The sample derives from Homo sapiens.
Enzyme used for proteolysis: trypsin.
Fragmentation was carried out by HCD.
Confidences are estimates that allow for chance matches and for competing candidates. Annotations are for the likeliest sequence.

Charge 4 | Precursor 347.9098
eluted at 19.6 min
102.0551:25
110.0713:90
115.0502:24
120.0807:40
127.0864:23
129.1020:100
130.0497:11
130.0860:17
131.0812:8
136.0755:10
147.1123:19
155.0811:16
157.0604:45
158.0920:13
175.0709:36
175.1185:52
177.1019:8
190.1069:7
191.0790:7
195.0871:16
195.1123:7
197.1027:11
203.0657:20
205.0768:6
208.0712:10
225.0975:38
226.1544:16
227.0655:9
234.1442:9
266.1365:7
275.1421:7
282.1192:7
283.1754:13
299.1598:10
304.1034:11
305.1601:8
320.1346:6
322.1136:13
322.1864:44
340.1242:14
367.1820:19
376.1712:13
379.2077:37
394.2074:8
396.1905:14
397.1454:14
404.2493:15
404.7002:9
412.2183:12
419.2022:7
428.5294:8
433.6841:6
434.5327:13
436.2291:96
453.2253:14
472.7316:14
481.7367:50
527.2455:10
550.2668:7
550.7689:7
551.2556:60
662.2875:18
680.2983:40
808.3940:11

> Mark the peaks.
175.12,y1 +R
322.19,y2 +F
379.21,y3 +G
190.11,y3++
436.23,y4 +G
551.26,y5 +D
680.30,y6 +E
808.39,y7 +K
404.70,y7++
453.23,y8++ +P
481.74,y9++ +G
550.27,y10++ +H
367.18,y10+++
396.19,y11+++ +S
434.53,y12+++ +D
203.07,b2 +SD
158.09,y1-NH3
305.16,y2-NH3
419.20,y4-NH3
662.29,y6-H2O
472.73,y9-H2O++
205.08,b4-H2O++
175.07,a2
115.05,GG internal
127.09,GP-CO internal
155.08,GP internal
195.09,HG internal
197.10,SH-CO internal
225.10,SH internal
226.15,PK internal
282.12,SHG internal
283.18,GPK internal
322.11,DSH-H2O internal
340.12,DSH internal
397.15,DSHG internal
412.22,GPKE internal
527.25,PKEDG internal
102.06,imm E
110.07,imm H
120.08,imm F
550.77,y10++ isotope

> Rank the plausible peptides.
SDSHGPKEDGGFR
Confidence: confident, 99%

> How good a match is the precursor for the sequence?
The error is -1.1 ppm, given a calculated m/z of 347.9102.

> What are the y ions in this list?
y1, y2, y3, y4, y5, y6, y7, y8, y9, y10, y11 and y12.